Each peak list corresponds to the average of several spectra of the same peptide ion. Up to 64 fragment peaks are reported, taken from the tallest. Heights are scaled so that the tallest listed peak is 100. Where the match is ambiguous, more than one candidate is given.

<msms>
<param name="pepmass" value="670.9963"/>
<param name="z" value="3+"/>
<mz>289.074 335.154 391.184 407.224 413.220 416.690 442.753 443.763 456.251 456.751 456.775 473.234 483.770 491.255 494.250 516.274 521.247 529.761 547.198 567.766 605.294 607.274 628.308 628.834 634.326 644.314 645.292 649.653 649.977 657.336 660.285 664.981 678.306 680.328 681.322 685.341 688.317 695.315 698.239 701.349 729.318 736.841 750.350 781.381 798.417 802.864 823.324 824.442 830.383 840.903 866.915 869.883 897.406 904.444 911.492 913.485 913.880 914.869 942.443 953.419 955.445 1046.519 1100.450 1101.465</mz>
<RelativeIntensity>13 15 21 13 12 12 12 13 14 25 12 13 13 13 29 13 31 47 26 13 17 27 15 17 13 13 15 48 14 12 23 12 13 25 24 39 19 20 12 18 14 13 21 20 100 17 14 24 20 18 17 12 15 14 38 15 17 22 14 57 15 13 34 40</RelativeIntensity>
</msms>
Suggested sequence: GAPHPPQLLM(+15.99)GDTWSKPY (prob. 99%)
Explained intensity: 52% | Cleavages seen: 10 of 17
Assigned peaks: y(6)^2+ at 391.184; y(3) at 407.224; b(9)^2+ at 456.251; y(4) at 494.250; b(10)-NH3^2+ at 521.247; b(10)^2+ at 529.761; y(10)^2+ at 607.274; y(16)^3+ at 628.308; p-CH4SO^3+ at 649.653; p-CH4SO^3+ M+1 at 649.977; a(7) at 657.336; p-H2O^3+ at 664.981; y(5) at 680.328; b(7) at 685.341; b(14)-H2O^2+ at 750.350; y(6) at 781.381; b(8) at 798.417; b(15)^2+ at 802.864; b(16)^2+ at 866.915; b(9) at 911.492; y(8) at 953.419; y(9) at 1100.450; y(9) M+1 at 1101.465

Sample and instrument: The sample analysed here came from Zea mays. Fragment ions were generated by CID.